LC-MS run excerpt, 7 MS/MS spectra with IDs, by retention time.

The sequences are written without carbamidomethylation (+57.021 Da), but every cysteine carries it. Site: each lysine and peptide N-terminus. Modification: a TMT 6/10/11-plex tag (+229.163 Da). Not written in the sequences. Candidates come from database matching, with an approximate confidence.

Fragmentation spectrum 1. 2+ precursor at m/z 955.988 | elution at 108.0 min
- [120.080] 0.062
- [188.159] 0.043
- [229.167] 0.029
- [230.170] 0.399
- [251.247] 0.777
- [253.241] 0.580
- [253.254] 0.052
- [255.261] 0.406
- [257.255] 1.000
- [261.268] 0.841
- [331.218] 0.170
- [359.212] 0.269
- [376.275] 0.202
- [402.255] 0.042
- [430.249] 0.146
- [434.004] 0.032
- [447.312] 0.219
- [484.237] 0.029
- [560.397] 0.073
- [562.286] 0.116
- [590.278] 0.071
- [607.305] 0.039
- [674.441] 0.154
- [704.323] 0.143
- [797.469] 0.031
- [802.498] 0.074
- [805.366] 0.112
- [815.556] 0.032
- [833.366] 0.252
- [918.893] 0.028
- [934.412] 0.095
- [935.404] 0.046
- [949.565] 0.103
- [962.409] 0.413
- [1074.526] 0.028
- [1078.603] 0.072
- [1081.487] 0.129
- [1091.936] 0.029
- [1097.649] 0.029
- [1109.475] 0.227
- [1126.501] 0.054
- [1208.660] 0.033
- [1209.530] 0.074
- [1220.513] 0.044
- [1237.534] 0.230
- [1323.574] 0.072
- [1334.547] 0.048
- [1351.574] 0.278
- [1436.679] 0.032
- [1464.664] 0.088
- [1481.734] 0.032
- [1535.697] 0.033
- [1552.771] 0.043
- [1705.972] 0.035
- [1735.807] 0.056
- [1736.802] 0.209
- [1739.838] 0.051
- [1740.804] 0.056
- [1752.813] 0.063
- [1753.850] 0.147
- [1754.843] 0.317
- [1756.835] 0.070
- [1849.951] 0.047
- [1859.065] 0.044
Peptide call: EACNEEFQNLAK (almost certain, 99%)
Theoretical neutral mass: 1909.9610 Da; Share of listed intensity explained: 45%; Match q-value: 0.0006
Peak annotations:
- [120.080] 0.062 [immonium F]
- [188.159] 0.043 [n/a]
- [229.167] 0.029 [n/a]
- [230.170] 0.399 [intact tag]
- [251.247] 0.777 [n/a]
- [253.241] 0.580 [n/a]
- [253.254] 0.052 [n/a]
- [255.261] 0.406 [n/a]
- [257.255] 1.000 [n/a]
- [261.268] 0.841 [n/a]
- [331.218] 0.170 [a1]
- [359.212] 0.269 [b1]
- [376.275] 0.202 [y1]
- [402.255] 0.042 [a2]
- [430.249] 0.146 [b2]
- [434.004] 0.032 [n/a]
- [447.312] 0.219 [y2]
- [484.237] 0.029 [n/a]
- [560.397] 0.073 [y3]
- [562.286] 0.116 [a3]
- [590.278] 0.071 [b3]
- [607.305] 0.039 [n/a]
- [674.441] 0.154 [y4]
- [704.323] 0.143 [b4]
- [797.469] 0.031 [n/a]
- [802.498] 0.074 [y5]
- [805.366] 0.112 [a5]
- [815.556] 0.032 [n/a]
- [833.366] 0.252 [b5]
- [918.893] 0.028 [n/a]
- [934.412] 0.095 [a6]
- [935.404] 0.046 [n/a]
- [949.565] 0.103 [y6]
- [962.409] 0.413 [b6]
- [1074.526] 0.028 [n/a]
- [1078.603] 0.072 [y7]
- [1081.487] 0.129 [a7]
- [1091.936] 0.029 [n/a]
- [1097.649] 0.029 [n/a]
- [1109.475] 0.227 [b7]
- [1126.501] 0.054 [n/a]
- [1208.660] 0.033 [n/a]
- [1209.530] 0.074 [n/a]
- [1220.513] 0.044 [b8-NH3]
- [1237.534] 0.230 [b8]
- [1323.574] 0.072 [a9]
- [1334.547] 0.048 [b9-NH3]
- [1351.574] 0.278 [b9]
- [1436.679] 0.032 [n/a]
- [1464.664] 0.088 [b10]
- [1481.734] 0.032 [y10]
- [1535.697] 0.033 [b11]
- [1552.771] 0.043 [y11]
- [1705.972] 0.035 [n/a]
- [1735.807] 0.056 [n/a]
- [1736.802] 0.209 [n/a]
- [1739.838] 0.051 [n/a]
- [1740.804] 0.056 [n/a]
- [1752.813] 0.063 [n/a]
- [1753.850] 0.147 [n/a]
- [1754.843] 0.317 [n/a]
- [1756.835] 0.070 [n/a]
- [1849.951] 0.047 [n/a]
- [1859.065] 0.044 [n/a]

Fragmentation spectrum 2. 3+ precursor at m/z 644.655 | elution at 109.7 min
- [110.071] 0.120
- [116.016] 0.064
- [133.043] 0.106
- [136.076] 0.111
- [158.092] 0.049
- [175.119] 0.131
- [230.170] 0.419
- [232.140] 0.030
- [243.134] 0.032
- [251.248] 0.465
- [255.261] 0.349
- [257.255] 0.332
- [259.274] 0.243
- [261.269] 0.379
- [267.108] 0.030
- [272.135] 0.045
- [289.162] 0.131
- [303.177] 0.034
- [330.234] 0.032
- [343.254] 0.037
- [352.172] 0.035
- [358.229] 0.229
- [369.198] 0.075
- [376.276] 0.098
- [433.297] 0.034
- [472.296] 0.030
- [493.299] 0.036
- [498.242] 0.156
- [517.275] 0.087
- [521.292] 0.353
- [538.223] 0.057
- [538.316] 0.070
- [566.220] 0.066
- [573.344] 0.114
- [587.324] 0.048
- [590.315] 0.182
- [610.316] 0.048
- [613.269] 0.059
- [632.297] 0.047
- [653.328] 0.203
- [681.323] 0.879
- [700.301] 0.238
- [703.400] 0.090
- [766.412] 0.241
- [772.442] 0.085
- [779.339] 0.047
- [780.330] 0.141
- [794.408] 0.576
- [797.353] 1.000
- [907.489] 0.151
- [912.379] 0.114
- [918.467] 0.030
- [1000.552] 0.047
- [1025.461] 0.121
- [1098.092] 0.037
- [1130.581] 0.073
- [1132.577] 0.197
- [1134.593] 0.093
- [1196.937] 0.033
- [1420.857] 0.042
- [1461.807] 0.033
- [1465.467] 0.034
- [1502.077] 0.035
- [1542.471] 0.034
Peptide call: QYCIILDPSDEHGR (almost certain, 99%)
Theoretical neutral mass: 1930.9410 Da; Share of listed intensity explained: 60%; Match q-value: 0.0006
Peak annotations:
- [110.071] 0.120 [immonium H]
- [116.016] 0.064 [n/a]
- [133.043] 0.106 [immonium C(cam)]
- [136.076] 0.111 [immonium Y]
- [158.092] 0.049 [y1-NH3]
- [175.119] 0.131 [y1]
- [230.170] 0.419 [intact tag]
- [232.140] 0.030 [y2]
- [243.134] 0.032 [n/a]
- [251.248] 0.465 [n/a]
- [255.261] 0.349 [n/a]
- [257.255] 0.332 [n/a]
- [259.274] 0.243 [n/a]
- [261.269] 0.379 [n/a]
- [267.108] 0.030 [EH internal]
- [272.135] 0.045 [n/a]
- [289.162] 0.131 [n/a]
- [303.177] 0.034 [n/a]
- [330.234] 0.032 [a1]
- [343.254] 0.037 [n/a]
- [352.172] 0.035 [y3-NH3]
- [358.229] 0.229 [b1]
- [369.198] 0.075 [y3]
- [376.276] 0.098 [n/a]
- [433.297] 0.034 [n/a]
- [472.296] 0.030 [n/a]
- [493.299] 0.036 [a2]
- [498.242] 0.156 [y4]
- [517.275] 0.087 [n/a]
- [521.292] 0.353 [b2]
- [538.223] 0.057 [n/a]
- [538.316] 0.070 [n/a]
- [566.220] 0.066 [PSDEH internal]
- [573.344] 0.114 [n/a]
- [587.324] 0.048 [n/a]
- [590.315] 0.182 [n/a]
- [610.316] 0.048 [n/a]
- [613.269] 0.059 [y5]
- [632.297] 0.047 [n/a]
- [653.328] 0.203 [a3]
- [681.323] 0.879 [b3]
- [700.301] 0.238 [y6]
- [703.400] 0.090 [n/a]
- [766.412] 0.241 [a4]
- [772.442] 0.085 [n/a]
- [779.339] 0.047 [y7-H2O]
- [780.330] 0.141 [y7-NH3]
- [794.408] 0.576 [b4]
- [797.353] 1.000 [y7]
- [907.489] 0.151 [b5]
- [912.379] 0.114 [y8]
- [918.467] 0.030 [n/a]
- [1000.552] 0.047 [n/a]
- [1025.461] 0.121 [y9]
- [1098.092] 0.037 [n/a]
- [1130.581] 0.073 [n/a]
- [1132.577] 0.197 [n/a]
- [1134.593] 0.093 [n/a]
- [1196.937] 0.033 [n/a]
- [1420.857] 0.042 [n/a]
- [1461.807] 0.033 [n/a]
- [1465.467] 0.034 [n/a]
- [1502.077] 0.035 [n/a]
- [1542.471] 0.034 [n/a]

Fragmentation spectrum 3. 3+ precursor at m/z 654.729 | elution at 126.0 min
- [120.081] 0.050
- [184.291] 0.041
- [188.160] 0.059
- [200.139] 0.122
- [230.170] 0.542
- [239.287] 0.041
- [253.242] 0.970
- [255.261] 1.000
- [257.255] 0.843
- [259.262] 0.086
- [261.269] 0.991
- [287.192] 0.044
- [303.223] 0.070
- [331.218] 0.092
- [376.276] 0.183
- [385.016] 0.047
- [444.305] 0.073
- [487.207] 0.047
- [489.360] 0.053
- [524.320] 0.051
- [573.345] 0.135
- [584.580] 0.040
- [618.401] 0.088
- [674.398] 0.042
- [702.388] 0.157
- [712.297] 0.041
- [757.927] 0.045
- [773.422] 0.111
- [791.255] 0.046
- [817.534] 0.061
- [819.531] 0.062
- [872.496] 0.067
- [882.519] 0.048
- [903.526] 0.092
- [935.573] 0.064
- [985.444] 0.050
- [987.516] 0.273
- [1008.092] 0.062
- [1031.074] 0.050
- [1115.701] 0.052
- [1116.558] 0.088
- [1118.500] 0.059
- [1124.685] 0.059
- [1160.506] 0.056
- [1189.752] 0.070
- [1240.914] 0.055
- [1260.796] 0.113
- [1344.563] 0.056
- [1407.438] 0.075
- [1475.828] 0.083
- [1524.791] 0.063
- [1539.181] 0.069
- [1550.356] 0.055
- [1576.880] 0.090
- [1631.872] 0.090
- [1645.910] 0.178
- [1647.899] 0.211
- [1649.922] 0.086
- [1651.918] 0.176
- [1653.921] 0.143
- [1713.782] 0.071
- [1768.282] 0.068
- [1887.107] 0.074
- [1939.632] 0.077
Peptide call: TIEEAVDEKIK (almost certain, 99%)
Theoretical neutral mass: 1961.1653 Da; Share of listed intensity explained: 23%; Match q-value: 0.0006
Peak annotations:
- [120.081] 0.050 [n/a]
- [184.291] 0.041 [n/a]
- [188.160] 0.059 [n/a]
- [200.139] 0.122 [n/a]
- [230.170] 0.542 [intact tag]
- [239.287] 0.041 [n/a]
- [253.242] 0.970 [n/a]
- [255.261] 1.000 [n/a]
- [257.255] 0.843 [n/a]
- [259.262] 0.086 [n/a]
- [261.269] 0.991 [n/a]
- [287.192] 0.044 [n/a]
- [303.223] 0.070 [a1]
- [331.218] 0.092 [b1]
- [376.276] 0.183 [y1]
- [385.016] 0.047 [n/a]
- [444.305] 0.073 [b2]
- [487.207] 0.047 [n/a]
- [489.360] 0.053 [y2]
- [524.320] 0.051 [n/a]
- [573.345] 0.135 [b3]
- [584.580] 0.040 [n/a]
- [618.401] 0.088 [n/a]
- [674.398] 0.042 [a4]
- [702.388] 0.157 [b4]
- [712.297] 0.041 [n/a]
- [757.927] 0.045 [n/a]
- [773.422] 0.111 [b5]
- [791.255] 0.046 [n/a]
- [817.534] 0.061 [n/a]
- [819.531] 0.062 [n/a]
- [872.496] 0.067 [b6]
- [882.519] 0.048 [n/a]
- [903.526] 0.092 [n/a]
- [935.573] 0.064 [n/a]
- [985.444] 0.050 [n/a]
- [987.516] 0.273 [b7]
- [1008.092] 0.062 [n/a]
- [1031.074] 0.050 [n/a]
- [1115.701] 0.052 [n/a]
- [1116.558] 0.088 [b8]
- [1118.500] 0.059 [n/a]
- [1124.685] 0.059 [n/a]
- [1160.506] 0.056 [n/a]
- [1189.752] 0.070 [y6]
- [1240.914] 0.055 [n/a]
- [1260.796] 0.113 [y7]
- [1344.563] 0.056 [n/a]
- [1407.438] 0.075 [n/a]
- [1475.828] 0.083 [n/a]
- [1524.791] 0.063 [n/a]
- [1539.181] 0.069 [n/a]
- [1550.356] 0.055 [n/a]
- [1576.880] 0.090 [n/a]
- [1631.872] 0.090 [n/a]
- [1645.910] 0.178 [n/a]
- [1647.899] 0.211 [n/a]
- [1649.922] 0.086 [n/a]
- [1651.918] 0.176 [n/a]
- [1653.921] 0.143 [n/a]
- [1713.782] 0.071 [n/a]
- [1768.282] 0.068 [n/a]
- [1887.107] 0.074 [n/a]
- [1939.632] 0.077 [n/a]

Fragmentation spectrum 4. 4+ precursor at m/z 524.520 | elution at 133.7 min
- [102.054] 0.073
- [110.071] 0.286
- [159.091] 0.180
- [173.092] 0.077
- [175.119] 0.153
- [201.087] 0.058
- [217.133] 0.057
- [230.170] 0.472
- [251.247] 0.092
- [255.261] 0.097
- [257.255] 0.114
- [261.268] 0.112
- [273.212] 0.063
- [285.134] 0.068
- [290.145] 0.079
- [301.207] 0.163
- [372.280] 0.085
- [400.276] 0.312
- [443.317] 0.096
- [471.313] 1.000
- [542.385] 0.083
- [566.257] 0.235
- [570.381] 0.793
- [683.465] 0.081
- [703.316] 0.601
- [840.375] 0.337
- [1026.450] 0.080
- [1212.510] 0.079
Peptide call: AVAVIAEGEWHHFEDR (almost certain, 99%)
Theoretical neutral mass: 2094.0486 Da; Share of listed intensity explained: 92%; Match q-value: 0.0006
Peak annotations:
- [102.054] 0.073 [immonium E]
- [110.071] 0.286 [immonium H]
- [159.091] 0.180 [immonium W]
- [173.092] 0.077 [AE-CO internal]
- [175.119] 0.153 [y1]
- [201.087] 0.058 [AE internal]
- [217.133] 0.057 [n/a]
- [230.170] 0.472 [intact tag]
- [251.247] 0.092 [n/a]
- [255.261] 0.097 [n/a]
- [257.255] 0.114 [n/a]
- [261.268] 0.112 [n/a]
- [273.212] 0.063 [a1]
- [285.134] 0.068 [HF internal]
- [290.145] 0.079 [y2]
- [301.207] 0.163 [b1]
- [372.280] 0.085 [a2]
- [400.276] 0.312 [b2]
- [443.317] 0.096 [a3]
- [471.313] 1.000 [b3]
- [542.385] 0.083 [a4]
- [566.257] 0.235 [y4]
- [570.381] 0.793 [b4]
- [683.465] 0.081 [b5]
- [703.316] 0.601 [y5]
- [840.375] 0.337 [y6]
- [1026.450] 0.080 [y7]
- [1212.510] 0.079 [y9]

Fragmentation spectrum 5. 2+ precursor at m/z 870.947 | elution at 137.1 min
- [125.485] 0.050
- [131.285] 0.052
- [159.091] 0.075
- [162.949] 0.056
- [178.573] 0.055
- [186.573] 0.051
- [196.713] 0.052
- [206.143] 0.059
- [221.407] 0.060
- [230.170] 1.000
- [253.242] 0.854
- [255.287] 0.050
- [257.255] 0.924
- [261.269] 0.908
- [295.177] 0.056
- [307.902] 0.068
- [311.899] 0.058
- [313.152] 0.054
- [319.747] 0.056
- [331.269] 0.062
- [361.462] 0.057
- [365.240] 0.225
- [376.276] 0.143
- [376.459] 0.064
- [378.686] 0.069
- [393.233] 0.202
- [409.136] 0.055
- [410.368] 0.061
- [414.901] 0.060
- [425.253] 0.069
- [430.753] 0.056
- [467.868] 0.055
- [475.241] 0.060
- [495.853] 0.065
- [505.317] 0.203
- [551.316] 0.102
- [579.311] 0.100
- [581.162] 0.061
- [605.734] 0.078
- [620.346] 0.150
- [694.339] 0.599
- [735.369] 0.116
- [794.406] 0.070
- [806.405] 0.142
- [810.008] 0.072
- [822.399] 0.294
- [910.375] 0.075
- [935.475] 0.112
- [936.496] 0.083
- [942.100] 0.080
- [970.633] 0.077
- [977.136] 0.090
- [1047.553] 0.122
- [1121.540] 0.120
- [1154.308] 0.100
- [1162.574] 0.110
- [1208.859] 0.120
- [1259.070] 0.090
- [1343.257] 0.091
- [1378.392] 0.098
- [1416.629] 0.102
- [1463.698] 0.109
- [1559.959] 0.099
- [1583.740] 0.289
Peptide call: YWDQLADDEK (almost certain, 99%)
Theoretical neutral mass: 1739.8772 Da; Share of listed intensity explained: 40%; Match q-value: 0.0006
Peak annotations:
- [125.485] 0.050 [n/a]
- [131.285] 0.052 [n/a]
- [159.091] 0.075 [immonium W]
- [162.949] 0.056 [n/a]
- [178.573] 0.055 [n/a]
- [186.573] 0.051 [n/a]
- [196.713] 0.052 [n/a]
- [206.143] 0.059 [n/a]
- [221.407] 0.060 [n/a]
- [230.170] 1.000 [intact tag]
- [253.242] 0.854 [n/a]
- [255.287] 0.050 [n/a]
- [257.255] 0.924 [n/a]
- [261.269] 0.908 [n/a]
- [295.177] 0.056 [n/a]
- [307.902] 0.068 [n/a]
- [311.899] 0.058 [n/a]
- [313.152] 0.054 [n/a]
- [319.747] 0.056 [n/a]
- [331.269] 0.062 [n/a]
- [361.462] 0.057 [n/a]
- [365.240] 0.225 [a1]
- [376.276] 0.143 [y1]
- [376.459] 0.064 [n/a]
- [378.686] 0.069 [n/a]
- [393.233] 0.202 [b1]
- [409.136] 0.055 [n/a]
- [410.368] 0.061 [n/a]
- [414.901] 0.060 [n/a]
- [425.253] 0.069 [n/a]
- [430.753] 0.056 [n/a]
- [467.868] 0.055 [n/a]
- [475.241] 0.060 [n/a]
- [495.853] 0.065 [n/a]
- [505.317] 0.203 [y2]
- [551.316] 0.102 [a2]
- [579.311] 0.100 [b2]
- [581.162] 0.061 [n/a]
- [605.734] 0.078 [n/a]
- [620.346] 0.150 [y3]
- [694.339] 0.599 [b3]
- [735.369] 0.116 [y4]
- [794.406] 0.070 [a4]
- [806.405] 0.142 [y5]
- [810.008] 0.072 [n/a]
- [822.399] 0.294 [b4]
- [910.375] 0.075 [n/a]
- [935.475] 0.112 [b5]
- [936.496] 0.083 [n/a]
- [942.100] 0.080 [n/a]
- [970.633] 0.077 [n/a]
- [977.136] 0.090 [n/a]
- [1047.553] 0.122 [y7]
- [1121.540] 0.120 [b7]
- [1154.308] 0.100 [n/a]
- [1162.574] 0.110 [y8]
- [1208.859] 0.120 [n/a]
- [1259.070] 0.090 [n/a]
- [1343.257] 0.091 [n/a]
- [1378.392] 0.098 [n/a]
- [1416.629] 0.102 [n/a]
- [1463.698] 0.109 [n/a]
- [1559.959] 0.099 [n/a]
- [1583.740] 0.289 [n/a]

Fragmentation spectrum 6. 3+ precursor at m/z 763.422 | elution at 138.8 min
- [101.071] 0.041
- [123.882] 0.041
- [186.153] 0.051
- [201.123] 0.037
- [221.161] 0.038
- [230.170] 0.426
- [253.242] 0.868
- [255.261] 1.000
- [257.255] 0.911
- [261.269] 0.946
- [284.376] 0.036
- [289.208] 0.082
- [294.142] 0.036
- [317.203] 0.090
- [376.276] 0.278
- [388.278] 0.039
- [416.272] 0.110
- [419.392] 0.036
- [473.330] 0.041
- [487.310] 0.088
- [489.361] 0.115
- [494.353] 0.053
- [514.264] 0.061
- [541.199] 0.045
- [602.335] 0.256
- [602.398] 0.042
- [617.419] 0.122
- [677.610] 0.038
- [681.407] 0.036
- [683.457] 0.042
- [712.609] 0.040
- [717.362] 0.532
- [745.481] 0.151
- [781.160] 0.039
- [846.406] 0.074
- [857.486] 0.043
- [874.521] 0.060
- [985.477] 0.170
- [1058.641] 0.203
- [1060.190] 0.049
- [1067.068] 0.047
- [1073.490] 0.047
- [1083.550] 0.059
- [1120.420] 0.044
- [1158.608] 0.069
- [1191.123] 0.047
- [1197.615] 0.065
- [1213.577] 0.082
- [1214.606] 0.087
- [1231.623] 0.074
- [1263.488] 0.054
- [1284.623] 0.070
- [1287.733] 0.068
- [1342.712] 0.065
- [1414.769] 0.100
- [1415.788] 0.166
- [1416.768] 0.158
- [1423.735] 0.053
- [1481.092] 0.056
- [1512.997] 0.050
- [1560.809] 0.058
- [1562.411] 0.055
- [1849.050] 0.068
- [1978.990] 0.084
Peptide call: SVADDERIDALEQQLK (almost certain, 99%)
Theoretical neutral mass: 2287.2425 Da; Share of listed intensity explained: 33%; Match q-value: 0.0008
Peak annotations:
- [101.071] 0.041 [immonium Q]
- [123.882] 0.041 [n/a]
- [186.153] 0.051 [n/a]
- [201.123] 0.037 [n/a]
- [221.161] 0.038 [n/a]
- [230.170] 0.426 [intact tag]
- [253.242] 0.868 [n/a]
- [255.261] 1.000 [n/a]
- [257.255] 0.911 [n/a]
- [261.269] 0.946 [n/a]
- [284.376] 0.036 [n/a]
- [289.208] 0.082 [a1]
- [294.142] 0.036 [n/a]
- [317.203] 0.090 [b1]
- [376.276] 0.278 [y1]
- [388.278] 0.039 [a2]
- [416.272] 0.110 [b2]
- [419.392] 0.036 [n/a]
- [473.330] 0.041 [n/a]
- [487.310] 0.088 [b3]
- [489.361] 0.115 [y2]
- [494.353] 0.053 [n/a]
- [514.264] 0.061 [DERI internal]
- [541.199] 0.045 [n/a]
- [602.335] 0.256 [b4]
- [602.398] 0.042 [n/a]
- [617.419] 0.122 [y3]
- [677.610] 0.038 [n/a]
- [681.407] 0.036 [n/a]
- [683.457] 0.042 [n/a]
- [712.609] 0.040 [n/a]
- [717.362] 0.532 [b5]
- [745.481] 0.151 [y4]
- [781.160] 0.039 [n/a]
- [846.406] 0.074 [b6]
- [857.486] 0.043 [y5-NH3]
- [874.521] 0.060 [y5]
- [985.477] 0.170 [b7-NH3]
- [1058.641] 0.203 [y7]
- [1060.190] 0.049 [n/a]
- [1067.068] 0.047 [n/a]
- [1073.490] 0.047 [n/a]
- [1083.550] 0.059 [n/a]
- [1120.420] 0.044 [n/a]
- [1158.608] 0.069 [n/a]
- [1191.123] 0.047 [n/a]
- [1197.615] 0.065 [n/a]
- [1213.577] 0.082 [n/a]
- [1214.606] 0.087 [n/a]
- [1231.623] 0.074 [n/a]
- [1263.488] 0.054 [n/a]
- [1284.623] 0.070 [b10-NH3]
- [1287.733] 0.068 [n/a]
- [1342.712] 0.065 [n/a]
- [1414.769] 0.100 [n/a]
- [1415.788] 0.166 [n/a]
- [1416.768] 0.158 [n/a]
- [1423.735] 0.053 [n/a]
- [1481.092] 0.056 [n/a]
- [1512.997] 0.050 [n/a]
- [1560.809] 0.058 [n/a]
- [1562.411] 0.055 [n/a]
- [1849.050] 0.068 [n/a]
- [1978.990] 0.084 [n/a]

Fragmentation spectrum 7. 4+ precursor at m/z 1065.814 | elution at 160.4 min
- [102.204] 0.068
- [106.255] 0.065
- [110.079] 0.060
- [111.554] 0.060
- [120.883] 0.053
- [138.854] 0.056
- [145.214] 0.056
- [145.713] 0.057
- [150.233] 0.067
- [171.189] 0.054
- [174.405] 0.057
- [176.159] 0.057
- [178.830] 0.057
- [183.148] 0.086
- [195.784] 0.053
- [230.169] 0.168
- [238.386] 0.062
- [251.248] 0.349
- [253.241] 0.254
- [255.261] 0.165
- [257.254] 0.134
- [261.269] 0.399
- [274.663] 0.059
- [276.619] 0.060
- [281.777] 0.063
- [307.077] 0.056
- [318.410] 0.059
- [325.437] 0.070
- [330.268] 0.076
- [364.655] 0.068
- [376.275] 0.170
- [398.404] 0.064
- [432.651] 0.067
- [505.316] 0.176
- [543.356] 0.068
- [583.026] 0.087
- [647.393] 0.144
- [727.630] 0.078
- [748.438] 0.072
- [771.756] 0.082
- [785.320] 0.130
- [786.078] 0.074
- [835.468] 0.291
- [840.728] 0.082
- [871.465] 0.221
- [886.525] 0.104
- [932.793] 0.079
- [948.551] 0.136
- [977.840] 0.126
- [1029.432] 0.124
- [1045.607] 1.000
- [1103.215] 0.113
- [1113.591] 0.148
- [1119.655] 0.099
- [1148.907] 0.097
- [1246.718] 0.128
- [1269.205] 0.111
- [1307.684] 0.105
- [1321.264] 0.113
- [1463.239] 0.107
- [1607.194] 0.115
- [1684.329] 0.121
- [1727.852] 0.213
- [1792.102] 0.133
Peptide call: DGQLLDIEVRDEDPGSKDDSIGTTSLPISTAAEK (highly likely, 90%)
Theoretical neutral mass: 4259.2265 Da; Share of listed intensity explained: 35%; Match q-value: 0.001
Peak annotations:
- [102.204] 0.068 [n/a]
- [106.255] 0.065 [n/a]
- [110.079] 0.060 [n/a]
- [111.554] 0.060 [n/a]
- [120.883] 0.053 [n/a]
- [138.854] 0.056 [n/a]
- [145.214] 0.056 [n/a]
- [145.713] 0.057 [n/a]
- [150.233] 0.067 [n/a]
- [171.189] 0.054 [n/a]
- [174.405] 0.057 [n/a]
- [176.159] 0.057 [n/a]
- [178.830] 0.057 [n/a]
- [183.148] 0.086 [n/a]
- [195.784] 0.053 [n/a]
- [230.169] 0.168 [intact tag]
- [238.386] 0.062 [n/a]
- [251.248] 0.349 [n/a]
- [253.241] 0.254 [n/a]
- [255.261] 0.165 [n/a]
- [257.254] 0.134 [n/a]
- [261.269] 0.399 [n/a]
- [274.663] 0.059 [n/a]
- [276.619] 0.060 [n/a]
- [281.777] 0.063 [n/a]
- [307.077] 0.056 [n/a]
- [318.410] 0.059 [n/a]
- [325.437] 0.070 [n/a]
- [330.268] 0.076 [n/a]
- [364.655] 0.068 [n/a]
- [376.275] 0.170 [y1]
- [398.404] 0.064 [n/a]
- [432.651] 0.067 [n/a]
- [505.316] 0.176 [y2]
- [543.356] 0.068 [n/a]
- [583.026] 0.087 [n/a]
- [647.393] 0.144 [y4]
- [727.630] 0.078 [n/a]
- [748.438] 0.072 [y5]
- [771.756] 0.082 [n/a]
- [785.320] 0.130 [n/a]
- [786.078] 0.074 [n/a]
- [835.468] 0.291 [y6]
- [840.728] 0.082 [n/a]
- [871.465] 0.221 [b6]
- [886.525] 0.104 [n/a]
- [932.793] 0.079 [n/a]
- [948.551] 0.136 [y7]
- [977.840] 0.126 [n/a]
- [1029.432] 0.124 [n/a]
- [1045.607] 1.000 [y8]
- [1103.215] 0.113 [n/a]
- [1113.591] 0.148 [b8]
- [1119.655] 0.099 [n/a]
- [1148.907] 0.097 [n/a]
- [1246.718] 0.128 [n/a]
- [1269.205] 0.111 [n/a]
- [1307.684] 0.105 [n/a]
- [1321.264] 0.113 [n/a]
- [1463.239] 0.107 [n/a]
- [1607.194] 0.115 [n/a]
- [1684.329] 0.121 [n/a]
- [1727.852] 0.213 [b13]
- [1792.102] 0.133 [n/a]

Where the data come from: The sample under study is from Mytilus galloprovincialis. Sample details: run type: fraction series; material: gills; mixed conditions: control, solvent control (acetone) and TDCPP 10 µg/L at 7 and 28 days; extract: high pH reversed-phase peptide fraction; fraction: fraction 3. Proteins were cut into peptides with trypsin. Instrument = LTQ Orbitrap Elite.